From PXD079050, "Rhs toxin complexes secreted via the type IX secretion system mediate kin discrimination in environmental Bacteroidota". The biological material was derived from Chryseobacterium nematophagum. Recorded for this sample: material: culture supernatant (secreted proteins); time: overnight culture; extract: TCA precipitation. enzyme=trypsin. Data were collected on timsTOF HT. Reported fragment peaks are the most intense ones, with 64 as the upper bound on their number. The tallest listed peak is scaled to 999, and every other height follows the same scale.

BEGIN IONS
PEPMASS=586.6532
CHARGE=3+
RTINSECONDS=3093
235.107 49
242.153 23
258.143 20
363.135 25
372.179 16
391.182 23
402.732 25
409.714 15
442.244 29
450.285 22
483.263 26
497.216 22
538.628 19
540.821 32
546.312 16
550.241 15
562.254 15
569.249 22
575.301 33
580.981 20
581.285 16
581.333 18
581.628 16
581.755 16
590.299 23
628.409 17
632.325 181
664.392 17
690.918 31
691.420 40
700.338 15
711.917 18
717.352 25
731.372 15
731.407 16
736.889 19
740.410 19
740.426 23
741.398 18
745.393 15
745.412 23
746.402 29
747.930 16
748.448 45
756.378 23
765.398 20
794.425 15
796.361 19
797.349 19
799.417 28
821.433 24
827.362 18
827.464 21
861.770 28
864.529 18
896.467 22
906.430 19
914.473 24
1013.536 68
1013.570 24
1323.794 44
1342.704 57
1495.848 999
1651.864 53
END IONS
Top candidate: DFN[Deamidated]GIRPLVLGAIDEK - 0.75
Observed mass: 1756.938 Da
Peak labels: y14 at 1495.85; y6 at 632.33; b9 at 1013.54; a2 at 235.11; y12 at 1323.79; y13++ isotope at 691.42; y5 at 575.30; y13++ at 690.92; internal-N[Deamidated]GIR at 442.24; b8 at 914.47; y3 at 391.18; y7 at 745.41; b8-H2O at 896.47; y8-NH3 at 827.46; parent-NH3+++ at 580.98; y2-H2O at 258.14